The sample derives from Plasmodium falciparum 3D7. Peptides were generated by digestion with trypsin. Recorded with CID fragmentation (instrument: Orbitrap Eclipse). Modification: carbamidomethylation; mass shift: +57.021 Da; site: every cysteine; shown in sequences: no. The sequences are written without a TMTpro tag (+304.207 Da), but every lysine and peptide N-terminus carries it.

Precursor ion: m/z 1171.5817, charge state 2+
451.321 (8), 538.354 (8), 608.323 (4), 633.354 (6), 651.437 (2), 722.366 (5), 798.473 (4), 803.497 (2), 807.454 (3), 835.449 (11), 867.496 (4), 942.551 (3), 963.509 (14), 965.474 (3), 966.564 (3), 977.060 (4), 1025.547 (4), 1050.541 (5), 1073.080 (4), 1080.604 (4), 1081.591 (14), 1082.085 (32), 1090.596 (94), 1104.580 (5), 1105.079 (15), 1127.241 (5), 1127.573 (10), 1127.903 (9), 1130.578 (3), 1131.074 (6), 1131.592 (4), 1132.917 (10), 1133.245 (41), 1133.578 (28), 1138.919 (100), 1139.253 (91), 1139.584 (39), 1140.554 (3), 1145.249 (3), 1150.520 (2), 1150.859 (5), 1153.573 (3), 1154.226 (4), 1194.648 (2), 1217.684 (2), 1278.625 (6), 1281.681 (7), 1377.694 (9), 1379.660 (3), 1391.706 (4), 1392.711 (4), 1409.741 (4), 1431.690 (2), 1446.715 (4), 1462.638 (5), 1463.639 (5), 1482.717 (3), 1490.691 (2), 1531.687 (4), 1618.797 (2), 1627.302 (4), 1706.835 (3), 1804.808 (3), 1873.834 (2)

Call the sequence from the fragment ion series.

Neutral mass 2341.149 Da (precursor m/z 1171.5817, 2+).

We read the y series from the C-terminus, starting from water plus a proton (19.018):
y1 451.321: +432.303 = K(+304.21)
y2 538.354: +87.033 = S
y3 651.437: +113.083 = L/I
y4 798.473: +147.036 = M(+15.99)
y5 965.474: +167.001 = S(+79.97)
y 1379.660: +414.186 = an unread stretch
Delta (MH+ - last y): 962.50 = an unread stretch

b ions read from the N-terminal end; the starting point is a proton (1.007):
b 608.323: +607.316 = an unread stretch
b 722.366: +114.043 = N
b 835.449: +113.083 = L/I
b 963.509: +128.060 = Q
b 1050.541: +87.032 = S
b 1278.625: +228.084 = possibly M + P, or N + N (order not shown)
b 1377.694: +99.069 = V
b 1804.808: +427.114 = an unread stretch
Whole peptide (MH+, less water) minus the last b ion: 519.34 = possibly K(+304.21) + S (order not shown)

From these steps alone: [607.316]NLQS[228.084]VS[+79.9663]M[+15.9949]LSK. Read L as L or I.

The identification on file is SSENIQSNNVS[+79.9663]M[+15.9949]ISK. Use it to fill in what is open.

[+304.2071]-SSE weighs 607.314, for the gap of 607.316.
NN weighs 228.086, for the gap of 228.084.
The whole peptide comes to 2341.148 Da, against 2341.149 measured.

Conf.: secure
Ions assigned:
451.32 y1
538.35 y2
608.32 b3
651.44 y3
722.37 b4
798.47 y4
807.45 a5
835.45 b5
867.50 y5-H3PO4
963.51 b6
965.47 y5
966.56 y6-H3PO4
1050.54 b7
1080.60 y7-H3PO4
1139.58 precursor-CH4SO²⁺
1194.65 y8-H3PO4
1278.63 b9
1281.68 y9-H3PO4
1377.69 b10
1379.66 y9
1409.74 y10-H3PO4
1446.72 b11-H3PO4
1490.69 y10-NH3
1706.84 b13-H3PO4
1804.81 b13
1873.83 b14-H2O